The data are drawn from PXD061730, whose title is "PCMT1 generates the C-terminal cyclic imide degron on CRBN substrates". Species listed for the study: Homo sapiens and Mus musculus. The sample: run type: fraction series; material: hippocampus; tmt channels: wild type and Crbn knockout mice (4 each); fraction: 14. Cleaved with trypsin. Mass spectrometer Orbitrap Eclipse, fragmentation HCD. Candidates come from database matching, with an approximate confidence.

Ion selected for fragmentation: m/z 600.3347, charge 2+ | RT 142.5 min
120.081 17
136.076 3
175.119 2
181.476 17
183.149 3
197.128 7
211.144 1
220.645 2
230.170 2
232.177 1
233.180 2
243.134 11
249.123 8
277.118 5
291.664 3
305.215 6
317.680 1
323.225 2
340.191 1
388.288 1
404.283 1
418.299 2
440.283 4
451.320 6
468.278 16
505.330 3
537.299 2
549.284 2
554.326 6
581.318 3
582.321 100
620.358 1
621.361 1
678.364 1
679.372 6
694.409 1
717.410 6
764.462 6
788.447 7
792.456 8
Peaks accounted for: 468.278 [b(1)]; 582.321 [b(2)]; 679.372 [b(3)]; 792.456 [b(4)]; 243.134 [y(2)-H2O]; 440.283 [a(1)]; 554.326 [a(2)]; 764.462 [a(4)]; 183.149 [PL-CO internal]; 211.144 [PL internal]; 249.123 [FE-CO internal]; 277.118 [FE internal]; 120.081 [F immonium]; 136.076 [Y immonium]; 305.215 [cleaved tag]
Top hit: (tmtpro)-YNPLFEL (0.75)
Precursor neutral mass: 1198.655 Da